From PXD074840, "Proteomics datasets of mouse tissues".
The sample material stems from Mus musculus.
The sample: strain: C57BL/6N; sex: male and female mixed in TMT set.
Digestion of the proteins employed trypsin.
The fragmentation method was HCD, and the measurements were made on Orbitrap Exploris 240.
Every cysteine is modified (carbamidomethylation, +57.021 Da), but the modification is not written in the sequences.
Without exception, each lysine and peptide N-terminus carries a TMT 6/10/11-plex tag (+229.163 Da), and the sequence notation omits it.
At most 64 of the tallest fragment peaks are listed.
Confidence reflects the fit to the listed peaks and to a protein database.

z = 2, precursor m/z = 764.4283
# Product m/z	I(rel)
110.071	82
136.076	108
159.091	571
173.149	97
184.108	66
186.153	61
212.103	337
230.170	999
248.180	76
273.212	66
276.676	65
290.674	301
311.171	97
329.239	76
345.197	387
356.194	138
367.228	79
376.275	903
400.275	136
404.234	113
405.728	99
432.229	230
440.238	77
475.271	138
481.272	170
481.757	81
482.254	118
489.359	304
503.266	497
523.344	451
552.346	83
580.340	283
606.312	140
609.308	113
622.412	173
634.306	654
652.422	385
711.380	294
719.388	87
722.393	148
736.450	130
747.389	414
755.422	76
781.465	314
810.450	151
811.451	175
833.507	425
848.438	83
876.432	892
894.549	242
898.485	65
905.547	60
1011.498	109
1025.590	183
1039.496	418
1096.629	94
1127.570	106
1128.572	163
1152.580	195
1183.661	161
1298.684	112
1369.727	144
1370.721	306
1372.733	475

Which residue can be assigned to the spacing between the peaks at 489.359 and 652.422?
Gap of 163.063 observed, consistent with residue mass 163.063 for tyrosine (Y).

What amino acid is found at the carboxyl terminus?
Lysine (K)

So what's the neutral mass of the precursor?
1526.842 Da [(m/z − 1.00728) × 2].

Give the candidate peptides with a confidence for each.
DSAMLEYLK
Est. probability: 99%

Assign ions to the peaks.
Y immonium at 136.076, intact tag at 230.170, b1 at 345.197, y1 at 376.275, a2 at 404.234, b2 at 432.229, a3 at 475.271, y2 at 489.359, b3 at 503.266, a4 at 606.312, b4 at 634.306, y3 at 652.422, b5 at 747.389, parent-H2O²⁺ at 755.422, y4 at 781.465, a6 at 848.438, b6 at 876.432, y5 at 894.549, a7 at 1011.498, y6 at 1025.590, b7 at 1039.496, y7 at 1096.629, b8 at 1152.580, y8 at 1183.661
Another precursor seems to contribute: HNVMVSTEWAAPNVFK, 3+, precursor 763.41. Ions: b2 at 481.272, y2 at 523.344, b3 at 580.340, y3 at 622.412, b4 at 711.380, y4 at 736.450, b5 at 810.450, y5 at 833.507, b8 at 1127.570